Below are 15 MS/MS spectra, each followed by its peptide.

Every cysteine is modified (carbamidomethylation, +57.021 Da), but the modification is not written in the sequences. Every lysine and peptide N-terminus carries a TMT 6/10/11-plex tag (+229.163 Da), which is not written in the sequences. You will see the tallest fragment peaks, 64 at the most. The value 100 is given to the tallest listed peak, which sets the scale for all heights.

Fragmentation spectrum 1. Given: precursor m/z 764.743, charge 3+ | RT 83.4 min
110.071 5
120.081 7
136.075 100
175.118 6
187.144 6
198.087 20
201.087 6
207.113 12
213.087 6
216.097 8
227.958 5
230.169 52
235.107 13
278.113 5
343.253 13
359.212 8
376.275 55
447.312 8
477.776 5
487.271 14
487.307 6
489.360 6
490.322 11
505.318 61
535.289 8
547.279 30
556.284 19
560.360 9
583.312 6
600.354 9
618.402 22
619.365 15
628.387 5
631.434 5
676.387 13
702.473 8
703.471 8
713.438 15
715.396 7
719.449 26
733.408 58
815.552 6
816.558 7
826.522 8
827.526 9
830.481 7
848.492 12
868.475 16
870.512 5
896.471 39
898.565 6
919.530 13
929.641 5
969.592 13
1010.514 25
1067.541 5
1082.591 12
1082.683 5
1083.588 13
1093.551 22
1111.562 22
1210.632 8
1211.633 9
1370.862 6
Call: LFEGGYNTVYAETLEK
Match confidence: secure, 99%
Modified residues: only the fixed ones; Formula: C100[13C]8H164N20[15N]2O32; Residues the ladder does not order: none
Peak identities: 120.081 is F immonium; 136.075 is Y immonium; 198.087 is internal NT-H2O; 201.087 is internal AE; 207.113 is internal YA-CO; 216.097 is internal NT; 230.169 is tag ion; 235.107 is internal YA; 278.113 is internal YN; 343.253 is b1+; 376.275 is y1+; 487.307 is y2-H2O+; 490.322 is b2+; 505.318 is y2+; 618.402 is y3+; 619.365 is b3+; 676.387 is b4+; 715.396 is b5-H2O+; 719.449 is y4+; 733.408 is b5+; 830.481 is y5-H2O+; 848.492 is y5+; 868.475 is a6+; 896.471 is b6+; 919.530 is y6+; 1010.514 is b7+; 1082.591 is y7+; 1083.588 is y7+ 13C; 1093.551 is b8-H2O+; 1111.562 is b8+; 1210.632 is b9+; 1211.633 is b9+ 13C

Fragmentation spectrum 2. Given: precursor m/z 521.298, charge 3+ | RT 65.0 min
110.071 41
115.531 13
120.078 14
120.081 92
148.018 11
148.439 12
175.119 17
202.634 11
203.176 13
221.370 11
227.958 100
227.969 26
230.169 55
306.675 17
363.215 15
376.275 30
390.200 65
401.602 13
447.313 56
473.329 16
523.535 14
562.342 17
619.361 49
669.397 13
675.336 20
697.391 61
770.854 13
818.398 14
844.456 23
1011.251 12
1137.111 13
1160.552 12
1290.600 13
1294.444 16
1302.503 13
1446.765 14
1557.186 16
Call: CPPLFVGDAK
Match confidence: secure, 99%
Modified residues: only the fixed ones; Formula: C66[13C]8H118N14[15N]2O18S; Residues the ladder does not order: P2-L4
Peak identities: 120.081 is F immonium; 230.169 is tag ion; 376.275 is y1+; 390.200 is b1+; 447.313 is y2+; 562.342 is y3+; 619.361 is y4+; 669.397 is a4+; 697.391 is b4+; 844.456 is b5+

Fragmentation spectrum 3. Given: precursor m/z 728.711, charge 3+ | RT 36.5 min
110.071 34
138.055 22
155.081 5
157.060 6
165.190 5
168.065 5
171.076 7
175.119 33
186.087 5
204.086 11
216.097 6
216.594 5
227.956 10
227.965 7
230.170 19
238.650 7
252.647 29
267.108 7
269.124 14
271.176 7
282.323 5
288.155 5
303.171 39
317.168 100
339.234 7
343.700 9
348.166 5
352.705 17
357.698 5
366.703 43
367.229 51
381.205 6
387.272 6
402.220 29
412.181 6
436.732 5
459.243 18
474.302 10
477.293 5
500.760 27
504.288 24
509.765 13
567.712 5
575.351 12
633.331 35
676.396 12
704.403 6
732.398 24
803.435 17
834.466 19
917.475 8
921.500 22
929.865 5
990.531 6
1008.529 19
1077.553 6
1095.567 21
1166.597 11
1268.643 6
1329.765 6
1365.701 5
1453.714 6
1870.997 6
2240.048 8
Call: HHEVANTASSSGTTTSVLR
Match confidence: secure, 99%
Modified residues: only the fixed ones; Formula: C87[13C]4H151N28[15N]O33; Residues the ladder does not order: G12-T13, V17-L18
Peak identities: 110.071 is H immonium; 175.119 is y1+; 186.087 is internal AN; 216.097 is internal NT; 230.170 is tag ion; 252.647 is b2++; 267.108 is internal HE; 271.176 is y2-NH3+; 288.155 is internal TSV; 317.168 is b3++; 339.234 is a1+; 357.698 is b4-H2O++; 366.703 is b4++; 367.229 is b1+; 387.272 is y3+; 402.220 is b5++; 459.243 is b6++; 474.302 is y4+; 500.760 is b7-H2O++; 504.288 is b2+; 509.765 is b7++; 575.351 is y5+; 633.331 is b3+; 676.396 is y6+; 704.403 is a4+; 732.398 is b4+; 803.435 is b5+; 834.466 is y8+; 917.475 is b6+; 921.500 is y9+; 1008.529 is y10+; 1077.553 is y11-H2O+; 1095.567 is y11+; 1166.597 is y12+

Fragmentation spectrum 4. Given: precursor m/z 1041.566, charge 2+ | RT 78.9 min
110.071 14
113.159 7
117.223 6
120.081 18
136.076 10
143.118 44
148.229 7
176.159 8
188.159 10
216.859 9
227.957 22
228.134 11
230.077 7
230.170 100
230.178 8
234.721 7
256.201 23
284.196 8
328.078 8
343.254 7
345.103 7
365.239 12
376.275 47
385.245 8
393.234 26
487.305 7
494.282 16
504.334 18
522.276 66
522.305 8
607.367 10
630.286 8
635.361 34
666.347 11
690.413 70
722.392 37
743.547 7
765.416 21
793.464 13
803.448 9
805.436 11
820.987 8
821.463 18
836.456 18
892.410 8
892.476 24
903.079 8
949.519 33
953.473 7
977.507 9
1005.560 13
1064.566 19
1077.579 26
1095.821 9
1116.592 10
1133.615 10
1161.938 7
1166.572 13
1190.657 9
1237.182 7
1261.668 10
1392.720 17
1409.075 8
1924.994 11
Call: YEISVQQLSDWQK
Match confidence: secure, 99%
Modified residues: only the fixed ones; Formula: C89[13C]8H150N20[15N]2O28; Residues the ladder does not order: none
Peak identities: 136.076 is Y immonium; 228.134 is internal VQ; 230.170 is tag ion; 365.239 is a1+; 376.275 is y1+; 393.234 is b1+; 487.305 is y2-NH3+; 494.282 is a2+; 504.334 is y2+; 522.276 is b2+; 607.367 is a3+; 635.361 is b3+; 690.413 is y3+; 722.392 is b4+; 793.464 is a5+; 803.448 is b5-H2O+; 805.436 is y4+; 821.463 is b5+; 836.456 is y12-H2O++; 892.476 is y5+; 949.519 is b6+; 1005.560 is y6+; 1077.579 is b7+; 1116.592 is y7-NH3+; 1133.615 is y7+; 1190.657 is b8+; 1261.668 is y8+; 1392.720 is b10+

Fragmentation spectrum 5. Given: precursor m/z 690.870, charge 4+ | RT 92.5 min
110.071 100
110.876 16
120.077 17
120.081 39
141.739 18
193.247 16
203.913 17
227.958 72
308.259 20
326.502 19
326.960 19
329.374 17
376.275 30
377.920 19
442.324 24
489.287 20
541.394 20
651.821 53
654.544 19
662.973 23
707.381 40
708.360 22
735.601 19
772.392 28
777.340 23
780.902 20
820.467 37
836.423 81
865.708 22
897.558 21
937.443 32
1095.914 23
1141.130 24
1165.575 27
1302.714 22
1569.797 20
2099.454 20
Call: SATPYMDLGHLQQVAVISNLFAR
Match confidence: probable, 90%
Modified residues: only the fixed ones; Formula: C121[13C]4H199N32[15N]O35S; Residues the ladder does not order: S1-T3, P4-G9, V14-V16, S18-R23
Peak identities: 110.071 is H immonium; 120.081 is F immonium; 489.287 is b3+; 651.821 is b10++; 707.381 is y6+; 708.360 is b11++; 772.392 is b12++; 820.467 is y7+; 836.423 is b13++; 1165.575 is b9+

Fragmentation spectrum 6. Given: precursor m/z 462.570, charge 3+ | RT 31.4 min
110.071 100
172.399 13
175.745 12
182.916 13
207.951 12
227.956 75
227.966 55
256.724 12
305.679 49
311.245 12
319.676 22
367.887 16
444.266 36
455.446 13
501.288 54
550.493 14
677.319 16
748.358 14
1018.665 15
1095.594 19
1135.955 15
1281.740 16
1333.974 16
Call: VDGHADAQSTR
Match confidence: probable, 90%
Modified residues: only the fixed ones; Formula: C53[13C]4H93N18[15N]O21; Residues the ladder does not order: V1-D2, D6-R11
Peak identities: 110.071 is H immonium; 319.676 is b4++; 444.266 is b2+; 501.288 is b3+; 677.319 is y6+; 748.358 is y7+

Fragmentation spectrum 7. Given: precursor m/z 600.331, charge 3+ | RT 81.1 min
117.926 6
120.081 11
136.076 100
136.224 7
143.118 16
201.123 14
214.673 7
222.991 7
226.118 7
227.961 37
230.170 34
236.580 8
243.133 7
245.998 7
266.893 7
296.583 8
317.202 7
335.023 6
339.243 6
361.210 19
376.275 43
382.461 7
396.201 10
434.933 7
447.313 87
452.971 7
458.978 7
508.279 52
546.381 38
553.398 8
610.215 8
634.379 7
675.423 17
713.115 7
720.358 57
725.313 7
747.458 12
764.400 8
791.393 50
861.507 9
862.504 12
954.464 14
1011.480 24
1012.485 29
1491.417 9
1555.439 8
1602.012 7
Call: MFPDAYGLEVAK
Match confidence: secure, 99%
Modified residues: only the fixed ones; Formula: C78[13C]8H133N15[15N]2O22S; Residues the ladder does not order: P3-D4
Peak identities: 120.081 is F immonium; 136.076 is Y immonium; 230.170 is tag ion; 243.133 is internal LE; 361.210 is b1+; 376.275 is y1+; 447.313 is y2+; 508.279 is b2+; 546.381 is y3+; 675.423 is y4+; 720.358 is b4+; 791.393 is b5+; 954.464 is b6+; 1011.480 is b7+; 1012.485 is b7+ 13C

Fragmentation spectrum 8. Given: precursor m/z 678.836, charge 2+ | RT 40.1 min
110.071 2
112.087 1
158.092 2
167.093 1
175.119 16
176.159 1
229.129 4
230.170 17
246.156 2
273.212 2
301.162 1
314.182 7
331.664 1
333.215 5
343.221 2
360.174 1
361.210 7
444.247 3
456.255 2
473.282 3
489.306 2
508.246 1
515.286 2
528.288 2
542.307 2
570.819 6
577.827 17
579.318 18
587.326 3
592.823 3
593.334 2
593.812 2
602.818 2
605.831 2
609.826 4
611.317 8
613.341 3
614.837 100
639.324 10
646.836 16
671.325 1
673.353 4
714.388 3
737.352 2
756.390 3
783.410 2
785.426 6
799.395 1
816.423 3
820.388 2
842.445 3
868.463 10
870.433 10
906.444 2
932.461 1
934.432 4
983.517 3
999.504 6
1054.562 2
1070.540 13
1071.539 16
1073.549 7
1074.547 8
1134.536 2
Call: MM[Oxidation]ATGM[Oxidation]NIAR
Match confidence: probable, 85%
Modified residues: oxidation on M2 and oxidation on M6; Formula: C51[13C]4H98N15[15N]O17S3; Residues the ladder does not order: A3-G5, N7-I8
Peak identities: 112.087 is R-NH3 immonium; 158.092 is y1-NH3+; 175.119 is y1+; 229.129 is y2-NH3+; 230.170 is tag ion; 246.156 is y2+; 333.215 is a1+; 361.210 is b1+; 444.247 is b2-CH4SO+; 456.255 is y4-NH3+; 473.282 is y4+; 508.246 is b2+; 515.286 is b3-CH4SO+; 613.341 is y6-CH4SO+; 646.836 is p-CH4SO++; 673.353 is b5-CH4SO+; 714.388 is y7-CH4SO+; 737.352 is b5+; 785.426 is y8-CH4SO+; 820.388 is b6-CH4SO+; 932.461 is y9-CH4SO+; 934.432 is b7-CH4SO+

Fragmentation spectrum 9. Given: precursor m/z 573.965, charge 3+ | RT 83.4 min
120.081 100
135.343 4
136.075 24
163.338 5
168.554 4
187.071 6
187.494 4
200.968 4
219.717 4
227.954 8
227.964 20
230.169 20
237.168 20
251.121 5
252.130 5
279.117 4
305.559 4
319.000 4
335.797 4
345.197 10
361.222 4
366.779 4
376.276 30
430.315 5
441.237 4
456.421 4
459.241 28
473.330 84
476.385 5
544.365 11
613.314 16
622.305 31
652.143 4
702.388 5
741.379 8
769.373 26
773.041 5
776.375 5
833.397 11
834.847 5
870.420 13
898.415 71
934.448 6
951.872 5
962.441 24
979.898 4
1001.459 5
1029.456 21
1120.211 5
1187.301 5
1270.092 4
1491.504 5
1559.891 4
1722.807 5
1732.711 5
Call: NDYFEMFAPK
Match confidence: secure, 98%
Modified residues: only the fixed ones; Formula: C75[13C]8H120N14[15N]2O21S; Residues the ladder does not order: N1-D2
Peak identities: 120.081 is F immonium; 136.075 is Y immonium; 230.169 is tag ion; 237.168 is y2++; 251.121 is internal MF-CO; 279.117 is internal MF; 376.276 is y1+; 459.241 is b2+; 473.330 is y2+; 544.365 is y3+; 622.305 is b3+; 741.379 is a4+; 769.373 is b4+; 870.420 is a5+; 898.415 is b5+; 1001.459 is a6+; 1029.456 is b6+

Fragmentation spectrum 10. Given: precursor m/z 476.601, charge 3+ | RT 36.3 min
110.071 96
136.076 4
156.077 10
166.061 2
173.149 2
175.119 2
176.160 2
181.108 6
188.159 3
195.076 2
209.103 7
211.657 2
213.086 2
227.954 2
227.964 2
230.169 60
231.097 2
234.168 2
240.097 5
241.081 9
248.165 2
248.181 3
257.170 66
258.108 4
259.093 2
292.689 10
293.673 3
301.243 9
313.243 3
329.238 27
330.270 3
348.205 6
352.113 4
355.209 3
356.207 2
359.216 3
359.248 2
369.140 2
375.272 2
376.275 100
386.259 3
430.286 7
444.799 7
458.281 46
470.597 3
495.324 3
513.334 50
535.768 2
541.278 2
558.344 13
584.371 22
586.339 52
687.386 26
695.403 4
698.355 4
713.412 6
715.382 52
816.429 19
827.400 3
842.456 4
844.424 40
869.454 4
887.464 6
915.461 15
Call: VEQEEAHK
Match confidence: secure, 99%
Modified residues: only the fixed ones; Formula: C56[13C]8H104N14[15N]2O20; Residues the ladder does not order: none
Peak identities: 110.071 is H immonium; 181.108 is internal AH-CO; 209.103 is internal AH; 230.169 is tag ion; 231.097 is internal EE-CO; 240.097 is internal EQ-H2O; 241.081 is internal EE-H2O; 257.170 is y2++; 258.108 is internal EQ; 259.093 is internal EE; 292.689 is y3++; 301.243 is a1+; 329.238 is b1+; 348.205 is y4-H2O++; 359.248 is y1-NH3+; 376.275 is y1+; 430.286 is a2+; 458.281 is b2+; 470.597 is p-H2O+++; 495.324 is y2-H2O+; 513.334 is y2+; 541.278 is y7-H2O++; 558.344 is a3+; 584.371 is y3+; 586.339 is b3+; 687.386 is a4+; 695.403 is y4-H2O+; 698.355 is b4-NH3+; 713.412 is y4+; 715.382 is b4+; 816.429 is a5+; 827.400 is b5-NH3+; 842.456 is y5+; 844.424 is b5+; 887.464 is a6+; 915.461 is b6+

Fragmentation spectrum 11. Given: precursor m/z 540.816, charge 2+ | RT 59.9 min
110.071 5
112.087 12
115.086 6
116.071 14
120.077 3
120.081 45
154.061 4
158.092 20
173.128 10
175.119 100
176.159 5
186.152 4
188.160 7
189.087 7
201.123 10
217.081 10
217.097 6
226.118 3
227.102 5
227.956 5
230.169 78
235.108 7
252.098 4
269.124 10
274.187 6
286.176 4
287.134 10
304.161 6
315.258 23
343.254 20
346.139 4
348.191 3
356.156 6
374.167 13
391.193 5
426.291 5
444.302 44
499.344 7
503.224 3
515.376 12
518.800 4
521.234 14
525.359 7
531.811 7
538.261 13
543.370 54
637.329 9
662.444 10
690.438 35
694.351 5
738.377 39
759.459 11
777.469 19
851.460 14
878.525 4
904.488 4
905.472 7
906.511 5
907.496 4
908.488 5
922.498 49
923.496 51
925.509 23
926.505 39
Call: ITVFSER
Match confidence: secure, 99%
Modified residues: only the fixed ones; Formula: C46[13C]4H82N11[15N]O14; Residues the ladder does not order: none
Peak identities: 112.087 is R-NH3 immonium; 120.081 is F immonium; 158.092 is y1-NH3+; 173.128 is internal TV-CO; 175.119 is y1+; 189.087 is internal SE-CO; 201.123 is internal TV; 217.081 is internal SE; 217.097 is internal FS-H2O; 230.169 is tag ion; 235.108 is internal FS; 287.134 is y2-NH3+; 304.161 is y2+; 315.258 is a1+; 343.254 is b1+; 348.191 is internal TVF; 374.167 is y3-NH3+; 391.193 is y3+; 426.291 is b2-H2O+; 444.302 is b2+; 515.376 is a3+; 521.234 is y4-NH3+; 525.359 is b3-H2O+; 531.811 is p-H2O++; 538.261 is y4+; 543.370 is b3+; 637.329 is y5+; 662.444 is a4+; 690.438 is b4+; 738.377 is y6+; 759.459 is b5-H2O+; 777.469 is b5+; 906.511 is b6+

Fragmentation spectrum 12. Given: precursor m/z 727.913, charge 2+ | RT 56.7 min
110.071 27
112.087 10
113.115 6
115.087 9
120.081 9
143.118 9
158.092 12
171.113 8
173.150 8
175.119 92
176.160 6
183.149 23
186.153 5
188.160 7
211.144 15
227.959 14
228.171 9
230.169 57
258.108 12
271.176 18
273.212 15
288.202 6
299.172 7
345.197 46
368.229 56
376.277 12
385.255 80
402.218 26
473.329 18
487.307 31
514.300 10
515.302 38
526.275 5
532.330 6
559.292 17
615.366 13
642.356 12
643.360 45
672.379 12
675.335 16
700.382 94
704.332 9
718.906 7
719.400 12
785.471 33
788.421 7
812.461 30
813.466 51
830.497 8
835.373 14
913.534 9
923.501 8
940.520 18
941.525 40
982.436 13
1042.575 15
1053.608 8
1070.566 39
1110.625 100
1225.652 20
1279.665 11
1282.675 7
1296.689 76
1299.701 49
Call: DGLQGIQEPLR
Match confidence: secure, 99%
Modified residues: only the fixed ones; Formula: C60[13C]4H108N17[15N]O20; Residues the ladder does not order: none
Peak identities: 112.087 is R-NH3 immonium; 143.118 is internal GL-CO; 158.092 is y1-NH3+; 171.113 is internal GL; 175.119 is y1+; 183.149 is internal PL-CO; 211.144 is internal PL; 230.169 is tag ion; 258.108 is internal QE; 271.176 is y2-NH3+; 288.202 is y2+; 299.172 is internal GLQ; 345.197 is b1+; 368.229 is y3-NH3+; 385.255 is y3+; 402.218 is b2+; 487.307 is a3+; 514.300 is y4+; 515.302 is b3+; 615.366 is a4+; 642.356 is y5+; 643.360 is b4+; 700.382 is b5+; 718.906 is p-H2O++; 719.400 is p-NH3++; 785.471 is a6+; 812.461 is y7+; 813.466 is b6+; 913.534 is a7+; 940.520 is y8+; 941.525 is b7+; 1042.575 is a8+; 1053.608 is y9+; 1070.566 is b8+; 1110.625 is y10+

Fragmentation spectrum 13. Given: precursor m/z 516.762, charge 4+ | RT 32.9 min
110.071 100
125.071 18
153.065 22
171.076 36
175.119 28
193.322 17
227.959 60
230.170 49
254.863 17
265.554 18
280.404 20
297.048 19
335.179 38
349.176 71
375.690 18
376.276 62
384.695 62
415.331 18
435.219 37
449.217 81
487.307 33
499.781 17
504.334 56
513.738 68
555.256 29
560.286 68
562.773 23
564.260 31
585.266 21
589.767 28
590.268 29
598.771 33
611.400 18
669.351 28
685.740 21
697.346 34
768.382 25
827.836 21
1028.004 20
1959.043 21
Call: NESHAEETSASTSQK
Match confidence: secure, 99%
Modified residues: only the fixed ones; Formula: C78[13C]8H140N22[15N]2O34; Residues the ladder does not order: N1-S3, S9-S13
Peak identities: 110.071 is H immonium; 230.170 is tag ion; 349.176 is b4++; 375.690 is b5-H2O++; 376.276 is y1+; 384.695 is b5++; 449.217 is b6++; 487.307 is y2-NH3+; 504.334 is y2+; 513.738 is b7++; 555.256 is b8-H2O++; 560.286 is b3+; 564.260 is b8++; 598.771 is b9-H2O++; 669.351 is a4+; 697.346 is b4+; 768.382 is b5+

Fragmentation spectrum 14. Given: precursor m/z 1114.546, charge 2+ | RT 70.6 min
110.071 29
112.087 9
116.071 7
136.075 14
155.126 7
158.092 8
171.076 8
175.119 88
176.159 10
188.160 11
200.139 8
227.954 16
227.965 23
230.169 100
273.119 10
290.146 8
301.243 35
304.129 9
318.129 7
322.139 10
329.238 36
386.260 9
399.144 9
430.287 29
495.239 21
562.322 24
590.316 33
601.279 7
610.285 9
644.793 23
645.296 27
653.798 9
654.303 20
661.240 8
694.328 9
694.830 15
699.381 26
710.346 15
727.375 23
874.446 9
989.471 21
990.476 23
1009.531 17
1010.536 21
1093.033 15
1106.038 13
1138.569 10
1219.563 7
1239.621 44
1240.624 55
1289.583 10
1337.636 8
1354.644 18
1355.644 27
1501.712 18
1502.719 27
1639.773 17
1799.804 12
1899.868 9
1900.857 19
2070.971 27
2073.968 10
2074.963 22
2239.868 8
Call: VTCHFDTESVLGTYVDR
Match confidence: secure, 99%
Modified residues: only the fixed ones; Formula: C94[13C]4H151N24[15N]O32S; Residues the ladder does not order: V10-L11, G12-V15
Peak identities: 110.071 is H immonium; 112.087 is R-NH3 immonium; 136.075 is Y immonium; 158.092 is y1-NH3+; 175.119 is y1+; 230.169 is tag ion; 273.119 is y2-NH3+; 290.146 is y2+; 301.243 is a1+; 304.129 is internal GTY-H2O; 318.129 is internal TES; 322.139 is internal GTY; 329.238 is b1+; 399.144 is internal TCH; 430.287 is b2+; 562.322 is a3+; 590.316 is b3+; 601.279 is b8-H2O++; 610.285 is b8++; 644.793 is b9-H2O++; 645.296 is b9-H2O++ 13C; 653.798 is b9++; 694.328 is b10-H2O++; 694.830 is b10-H2O++ 13C; 699.381 is a4+; 710.346 is y6+; 727.375 is b4+; 874.446 is b5+; 989.471 is b6+; 990.476 is b6+ 13C; 1009.531 is y9+; 1010.536 is y9+ 13C; 1106.038 is p-NH3++; 1138.569 is y10+; 1219.563 is b8+; 1239.621 is y11+; 1240.624 is y11+ 13C; 1354.644 is y12+; 1355.644 is y12+ 13C; 1501.712 is y13+; 1502.719 is y13+ 13C; 1899.868 is y16+; 1900.857 is y16+ 13C

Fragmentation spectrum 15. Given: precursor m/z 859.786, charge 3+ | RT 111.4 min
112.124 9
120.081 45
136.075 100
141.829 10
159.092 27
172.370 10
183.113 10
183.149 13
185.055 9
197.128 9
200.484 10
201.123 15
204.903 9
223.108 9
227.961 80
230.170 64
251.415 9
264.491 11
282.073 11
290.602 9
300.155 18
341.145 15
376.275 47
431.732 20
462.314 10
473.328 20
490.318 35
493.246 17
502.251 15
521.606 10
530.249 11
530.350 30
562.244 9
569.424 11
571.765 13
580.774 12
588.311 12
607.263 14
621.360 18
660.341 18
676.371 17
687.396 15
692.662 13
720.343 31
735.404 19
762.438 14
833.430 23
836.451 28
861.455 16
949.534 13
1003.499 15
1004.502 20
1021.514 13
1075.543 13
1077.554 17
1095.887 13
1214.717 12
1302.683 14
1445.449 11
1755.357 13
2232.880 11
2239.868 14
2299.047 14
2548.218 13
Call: M[Oxidation]DDLLTSYISLMLTNMNK
Match confidence: secure, 99%
Modified residues: oxidation on M1; Formula: C106[13C]8H191N23[15N]2O35S3; Residues the ladder does not order: M1-D3, T6-S7, Y8-M12
Peak identities: 136.075 is Y immonium; 230.170 is tag ion; 376.275 is y1+; 490.318 is y2+; 607.263 is b3+; 621.360 is y3+; 720.343 is b4+; 735.404 is y4+; 833.430 is b5+; 836.451 is y5+; 949.534 is y6+; 1003.499 is b7-H2O+; 1021.514 is b7+

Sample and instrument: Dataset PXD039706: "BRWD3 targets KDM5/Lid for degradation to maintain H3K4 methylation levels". Sample source (organism): Drosophila melanogaster. The sample: material: embryos; time: 18-24 h after egg laying; extract: anti-HA immunoprecipitation; mixed conditions: BRWD3-HA IP and Oregon-R control IP, 3 replicates each. Digestion protease: trypsin. Spectra were acquired by HCD fragmentation; the instrument was Orbitrap Fusion.